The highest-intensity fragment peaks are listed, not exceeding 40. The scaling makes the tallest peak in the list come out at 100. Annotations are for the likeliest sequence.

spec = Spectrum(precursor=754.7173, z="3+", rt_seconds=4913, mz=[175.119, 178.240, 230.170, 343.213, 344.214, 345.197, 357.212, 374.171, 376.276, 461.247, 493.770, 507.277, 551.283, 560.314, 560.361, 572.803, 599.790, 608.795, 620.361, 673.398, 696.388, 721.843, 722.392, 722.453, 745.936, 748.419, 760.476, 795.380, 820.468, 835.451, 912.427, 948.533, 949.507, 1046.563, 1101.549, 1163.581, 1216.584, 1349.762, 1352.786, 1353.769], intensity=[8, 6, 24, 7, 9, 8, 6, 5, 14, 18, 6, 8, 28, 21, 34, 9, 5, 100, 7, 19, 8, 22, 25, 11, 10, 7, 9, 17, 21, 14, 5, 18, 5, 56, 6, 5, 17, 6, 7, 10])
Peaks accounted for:
- 175.12: y1 +R
- 461.25: y5
- 560.31: y6 +V
- 673.40: y7 +I
- 820.47: y8 +F
- 949.51: y9 +E
- 1046.56: y10 +P
- 357.21: b4^2
- 493.77: b6^2 +IC(cam)
- 1101.55: b7 +D
- 551.28: b7^2
- 1216.58: b8 +D
- 608.80: b8^2
- 721.84: b10^2 +PE
- 795.38: b11^2 +F
- 696.39: b4-17
- 599.79: b8-18^2
- 374.17: int. PEF
- 230.17: cleaved tag
Assignment: (tmt)-RPTEIC(cam)DDPEFIVGGATR
Reliability: confident, 99%
Chemical formula: C94[13C]4H157N26[15N]O32S; Precursor error: -0.6 ppm; Matched intensity: 63%; Bonds covered: 10 of 17; Measured neutral mass: 2261.130 Da; Stretches of unproven order: R1-E4, I5-C6, G14-T17

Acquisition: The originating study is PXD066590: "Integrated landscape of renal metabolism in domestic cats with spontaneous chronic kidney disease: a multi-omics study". Organism(s): Felis catus. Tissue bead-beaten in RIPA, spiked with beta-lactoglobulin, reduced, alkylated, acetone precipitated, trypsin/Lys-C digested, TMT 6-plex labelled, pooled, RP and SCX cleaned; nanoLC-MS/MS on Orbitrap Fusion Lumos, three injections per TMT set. Sample conditions: material: kidney medulla. Protease for the digest: trypsin. Mass spectrometer: Orbitrap Fusion Lumos.